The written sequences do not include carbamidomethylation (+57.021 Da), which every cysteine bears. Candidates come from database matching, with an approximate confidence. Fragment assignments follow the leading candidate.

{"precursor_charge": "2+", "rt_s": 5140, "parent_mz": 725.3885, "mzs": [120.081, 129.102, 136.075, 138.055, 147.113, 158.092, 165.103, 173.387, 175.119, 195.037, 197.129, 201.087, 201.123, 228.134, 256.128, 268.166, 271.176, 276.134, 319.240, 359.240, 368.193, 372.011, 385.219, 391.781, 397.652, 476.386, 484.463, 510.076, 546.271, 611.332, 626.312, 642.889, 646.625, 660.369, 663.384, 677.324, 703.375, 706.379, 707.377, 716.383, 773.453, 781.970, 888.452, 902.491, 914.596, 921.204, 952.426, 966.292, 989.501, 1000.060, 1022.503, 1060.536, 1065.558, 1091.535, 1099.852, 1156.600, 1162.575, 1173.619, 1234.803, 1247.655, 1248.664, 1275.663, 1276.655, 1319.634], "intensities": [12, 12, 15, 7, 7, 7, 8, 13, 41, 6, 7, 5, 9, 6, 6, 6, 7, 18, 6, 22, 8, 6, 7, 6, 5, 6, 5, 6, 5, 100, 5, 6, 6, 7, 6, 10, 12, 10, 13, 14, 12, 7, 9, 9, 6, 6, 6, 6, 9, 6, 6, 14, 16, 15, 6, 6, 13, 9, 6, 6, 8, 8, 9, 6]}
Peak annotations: 175.119 y1, 359.240 y3, 660.369 y6, 773.453 y7, 902.491 y8, 1065.558 y9, 611.332 y10++, 385.219 b3, 677.324 b5, 1091.535 b9, 546.271 b9++, 1162.575 b10, 1275.663 b11, 158.092 y1-NH3, 271.176 y2-NH3, 368.193 b3-NH3, 201.123 a2, 716.383 precursor-H2O++, 201.087 int. AE, 136.075 imm. Y
Top hit: IDRYELTAEALR (very strong, 99%)
Mods: none
Monoisotopic mass: 1448.7623 Da
Error: +0.1 ppm
Bonds covered: 8 of 11
Order not fixed by the main ion series: I1-D2, T7-E9

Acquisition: Recorded for this sample: organism: human gut microbiota; material: fecal microbes (stool). The protease used was trypsin. The instrument in this experiment was Orbitrap Fusion; ions were fragmented by HCD.